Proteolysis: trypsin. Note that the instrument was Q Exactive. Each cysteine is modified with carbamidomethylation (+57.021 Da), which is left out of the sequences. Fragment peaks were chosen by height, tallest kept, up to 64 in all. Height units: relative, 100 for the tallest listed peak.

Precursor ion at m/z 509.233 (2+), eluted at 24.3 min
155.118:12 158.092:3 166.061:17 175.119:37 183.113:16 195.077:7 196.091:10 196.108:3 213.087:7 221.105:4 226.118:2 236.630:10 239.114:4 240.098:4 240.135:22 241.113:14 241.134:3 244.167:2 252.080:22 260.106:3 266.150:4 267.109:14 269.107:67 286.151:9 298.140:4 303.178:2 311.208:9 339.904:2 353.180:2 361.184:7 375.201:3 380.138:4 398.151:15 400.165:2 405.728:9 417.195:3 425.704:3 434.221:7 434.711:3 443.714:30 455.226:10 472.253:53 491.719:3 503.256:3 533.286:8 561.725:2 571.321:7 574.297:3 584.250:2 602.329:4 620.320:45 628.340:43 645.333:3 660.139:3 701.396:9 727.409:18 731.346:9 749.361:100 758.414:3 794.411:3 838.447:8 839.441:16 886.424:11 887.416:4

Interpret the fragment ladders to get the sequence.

Neutral mass 1016.451 Da (precursor m/z 509.233, 2+).

Here is the y series, read from the C-terminus and starting from water plus a proton (19.018):
y1 175.119: +156.101 = R
y2 303.178: +128.059 = Q
y3 434.221: +131.043 = M
y4 533.286: +99.065 = V
y5 620.320: +87.034 = S
y6 749.361: +129.041 = E
y7 886.424: +137.063 = H
From the final y ion to the full peptide (MH+): 131.03 = M

b series, read from the N-terminus, starting from a proton (1.007):
b2 269.107: +268.100 = a gap consistent with H + M
b3 398.151: +129.044 = E
b ion 584.250: +186.099 = a gap consistent with W, or S + V
The last b ion falls 415.20 short of MH+ minus water, which corresponds to unidentified residues

Calculated mass 1016.453 Da; matched peptide MHESVMQR.

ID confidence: very strong, 99%
Matched peaks: y1 = 175.119; y2 = 303.178; y3 = 434.221; y4 = 533.286; y5 = 620.320; y6 = 749.361; y7 = 886.424; y7^2+ = 443.714; b2 = 269.107; b3 = 398.151; b5 = 584.250; y1-17 = 158.092; y2-17 = 286.151; y3-17 = 417.195; y6-18 = 731.346; y7-18^2+ = 434.711; b3-18 = 380.138; a2 = 241.113; int(HE-28) = 239.114; int(MQ) = 260.106; int(HE) = 267.109